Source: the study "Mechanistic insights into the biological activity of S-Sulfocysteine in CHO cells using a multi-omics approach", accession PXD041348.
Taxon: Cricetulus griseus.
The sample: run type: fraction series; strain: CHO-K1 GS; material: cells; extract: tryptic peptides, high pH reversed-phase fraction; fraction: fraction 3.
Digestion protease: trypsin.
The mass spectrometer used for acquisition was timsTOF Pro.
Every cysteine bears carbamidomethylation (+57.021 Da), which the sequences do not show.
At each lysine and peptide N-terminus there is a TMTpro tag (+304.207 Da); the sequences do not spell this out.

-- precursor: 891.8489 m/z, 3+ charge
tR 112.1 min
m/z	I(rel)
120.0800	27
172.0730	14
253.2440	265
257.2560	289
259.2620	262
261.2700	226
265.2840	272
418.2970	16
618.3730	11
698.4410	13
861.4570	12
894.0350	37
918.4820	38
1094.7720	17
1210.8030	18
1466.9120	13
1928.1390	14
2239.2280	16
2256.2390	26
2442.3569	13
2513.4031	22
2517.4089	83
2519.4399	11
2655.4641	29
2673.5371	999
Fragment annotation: 1210.8030: y5, 698.4410: y8(2+) +GGA, 1466.9120: y9 +A, 2256.2390: y17, 418.2970: b1 +I, 618.3730: b3 +AE, 861.4570: b5 +EN, 918.4820: b6 +G, 2239.2280: y17-NH3, 2673.5371: precursor, 120.0800: imm F
Best match: IAEENGAAFAGGADLVKK (probable)
Calculated monoisotopic mass: 2672.5319 Da
Precursor error: -2.6 ppm
Bond coverage: 7 of 17
Order not fixed by the main ion series: A2-E3, E4-N5, A7-F9, G11-A13, D14-K18